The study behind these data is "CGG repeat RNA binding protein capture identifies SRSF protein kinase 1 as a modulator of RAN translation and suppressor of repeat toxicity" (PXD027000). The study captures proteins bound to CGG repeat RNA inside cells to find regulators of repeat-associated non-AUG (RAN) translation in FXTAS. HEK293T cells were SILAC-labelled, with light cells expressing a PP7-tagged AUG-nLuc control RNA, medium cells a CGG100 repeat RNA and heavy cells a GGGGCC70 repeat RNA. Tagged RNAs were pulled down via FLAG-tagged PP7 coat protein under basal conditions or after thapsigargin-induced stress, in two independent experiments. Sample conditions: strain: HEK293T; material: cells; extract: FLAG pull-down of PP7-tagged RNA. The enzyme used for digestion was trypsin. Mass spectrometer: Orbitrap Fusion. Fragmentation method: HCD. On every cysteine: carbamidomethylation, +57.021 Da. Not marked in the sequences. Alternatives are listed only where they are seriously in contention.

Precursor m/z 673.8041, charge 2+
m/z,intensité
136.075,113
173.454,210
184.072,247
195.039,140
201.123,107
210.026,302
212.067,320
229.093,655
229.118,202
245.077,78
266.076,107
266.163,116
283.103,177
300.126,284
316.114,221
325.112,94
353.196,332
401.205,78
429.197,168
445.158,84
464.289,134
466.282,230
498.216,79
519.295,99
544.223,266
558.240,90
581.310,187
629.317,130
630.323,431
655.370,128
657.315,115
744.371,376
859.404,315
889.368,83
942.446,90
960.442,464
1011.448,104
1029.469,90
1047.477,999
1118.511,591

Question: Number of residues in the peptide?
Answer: Its length is 12 residues.

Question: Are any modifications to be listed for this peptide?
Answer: Yes, the peptide is modified: a SILAC label on K12.

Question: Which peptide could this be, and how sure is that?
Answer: NNASTDYDLSDK(+4.03) - 0.99

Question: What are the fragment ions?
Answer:
1047.477 → y9
229.093 → b2
1118.511 → y10
960.442 → y8
744.371 → y6
353.196 → y3
212.067 → b2-NH3
859.404 → y7
300.126 → b3
466.282 → y4
229.118 → internal DL
581.310 → y5
283.103 → b3-NH3
266.163 → y2
136.075 → imm. Y
201.123 → internal LS
1029.469 → y9-H2O

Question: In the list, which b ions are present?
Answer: b2 and b3.

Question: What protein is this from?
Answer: Large ribosomal subunit protein uL3 (RPL3, P39023), residues 301 to 312.